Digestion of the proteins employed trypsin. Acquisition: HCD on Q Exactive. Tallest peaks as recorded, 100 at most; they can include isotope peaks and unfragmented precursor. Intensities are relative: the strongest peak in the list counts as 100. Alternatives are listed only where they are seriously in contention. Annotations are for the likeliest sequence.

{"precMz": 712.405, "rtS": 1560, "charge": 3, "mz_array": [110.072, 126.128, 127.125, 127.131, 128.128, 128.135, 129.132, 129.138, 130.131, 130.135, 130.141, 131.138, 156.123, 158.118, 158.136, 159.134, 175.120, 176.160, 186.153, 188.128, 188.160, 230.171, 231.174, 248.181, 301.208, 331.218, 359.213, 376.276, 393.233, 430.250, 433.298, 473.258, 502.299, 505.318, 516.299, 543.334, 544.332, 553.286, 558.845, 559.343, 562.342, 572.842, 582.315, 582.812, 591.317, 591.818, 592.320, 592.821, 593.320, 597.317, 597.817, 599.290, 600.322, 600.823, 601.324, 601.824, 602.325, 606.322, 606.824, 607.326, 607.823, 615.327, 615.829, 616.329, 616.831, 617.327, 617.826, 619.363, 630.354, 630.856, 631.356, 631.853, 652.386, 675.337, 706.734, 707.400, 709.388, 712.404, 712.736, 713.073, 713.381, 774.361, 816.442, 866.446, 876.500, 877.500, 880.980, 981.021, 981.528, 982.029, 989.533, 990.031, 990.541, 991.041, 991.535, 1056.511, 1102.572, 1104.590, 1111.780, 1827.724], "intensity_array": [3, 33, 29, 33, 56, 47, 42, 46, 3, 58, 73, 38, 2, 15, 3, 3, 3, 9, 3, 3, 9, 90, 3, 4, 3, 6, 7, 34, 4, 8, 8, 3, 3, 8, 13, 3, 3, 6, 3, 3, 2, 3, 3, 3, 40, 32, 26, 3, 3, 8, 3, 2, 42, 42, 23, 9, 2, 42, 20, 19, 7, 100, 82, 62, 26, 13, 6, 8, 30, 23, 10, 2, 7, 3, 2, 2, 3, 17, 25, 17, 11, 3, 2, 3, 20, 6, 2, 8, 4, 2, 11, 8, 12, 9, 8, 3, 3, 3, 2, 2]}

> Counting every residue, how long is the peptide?
It contains 13 residues.

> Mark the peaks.
126.128 (reporter), 127.125 (reporter), 127.131 (reporter), 128.128 (reporter), 128.135 (reporter), 129.132 (reporter), 129.138 (reporter), 130.131 (reporter), 130.135 (reporter), 130.141 (reporter), 131.138 (reporter), 230.171 (cleaved tag), 231.174 (cleaved tag M+1), 331.218 (a_1), 359.213 (b_1), 376.276 (y_1), 473.258 (b_2), 505.318 (y_2), 516.299 (b_5^2+), 559.343 (internal-SNK(+229.16)), 572.842 (b_6^2+), 619.363 (y_3), 630.354 (b_7^2+), 630.856 (b_7^2+ M+1), 631.356 (b_7^2+ M+2), 631.853 (b_7^2+ M+3), 706.734 (precursor-17^3+), 709.388 (b_9^2+), 712.404 (precursor^3+), 712.736 (precursor^3+ M+1), 713.073 (precursor^3+ M+2), 876.500 (y_6), 877.500 (y_6 M+1)

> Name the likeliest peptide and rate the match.
  (+229.16)-ENSNK(+229.16)IDTGVNEK(+229.16)	firm

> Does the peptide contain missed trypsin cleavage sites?
1; cleavage was missed after K5.

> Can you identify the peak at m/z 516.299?
m/z 516.299 is due to b_5^2+, that is, the first 5 residues (ENSNK), charge 2+.

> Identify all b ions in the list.
b1, b2, b5, b6, b7 and b9.

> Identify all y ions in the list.
y1, y2, y3 and y6.